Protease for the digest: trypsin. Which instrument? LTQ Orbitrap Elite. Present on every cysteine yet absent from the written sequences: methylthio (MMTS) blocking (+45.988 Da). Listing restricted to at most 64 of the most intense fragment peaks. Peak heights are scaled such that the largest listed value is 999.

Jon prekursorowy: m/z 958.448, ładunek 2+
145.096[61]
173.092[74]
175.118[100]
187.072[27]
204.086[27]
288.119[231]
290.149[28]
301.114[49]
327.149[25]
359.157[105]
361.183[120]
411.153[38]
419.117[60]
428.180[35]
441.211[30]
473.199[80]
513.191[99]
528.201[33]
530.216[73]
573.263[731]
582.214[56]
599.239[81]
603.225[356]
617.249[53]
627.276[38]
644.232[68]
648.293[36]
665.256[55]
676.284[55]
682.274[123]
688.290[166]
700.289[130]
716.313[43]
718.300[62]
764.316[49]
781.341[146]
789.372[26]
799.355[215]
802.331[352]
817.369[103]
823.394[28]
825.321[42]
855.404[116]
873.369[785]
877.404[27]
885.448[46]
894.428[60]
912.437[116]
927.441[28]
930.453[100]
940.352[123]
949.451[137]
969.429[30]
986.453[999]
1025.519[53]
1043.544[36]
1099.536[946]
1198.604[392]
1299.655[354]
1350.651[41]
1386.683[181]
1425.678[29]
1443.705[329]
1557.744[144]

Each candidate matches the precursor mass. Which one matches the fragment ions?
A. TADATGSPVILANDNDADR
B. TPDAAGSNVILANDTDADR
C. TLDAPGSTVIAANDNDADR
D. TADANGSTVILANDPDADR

D (TADANGSTVILANDPDADR).

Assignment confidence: very likely
Peak assignments: y9 (986.453), y10 (1099.536), y8 (873.369), y5 (573.263), y11 (1198.604), y12 (1299.655), y7 (802.331), y14 (1443.705), b3 (288.119), b9-H2O (799.355), y13 (1386.683), y6 (688.290), y15 (1557.744), precursor-H2O++ (949.451), b8-H2O (700.289), y3 (361.183), b10-H2O (912.437), b4 (359.157), b9 (817.369), b10 (930.453), y1 (175.118), b6-NH3 (513.191), b7-H2O (599.239), b5 (473.199), b2 (173.092), b6 (530.216), b8 (718.300), a2 (145.096), b7 (617.249), b11-H2O (1025.519), int. DAN (301.114), b11 (1043.544), y9-NH3 (969.429), y2 (290.149), int. AD (187.072), a9 (789.372)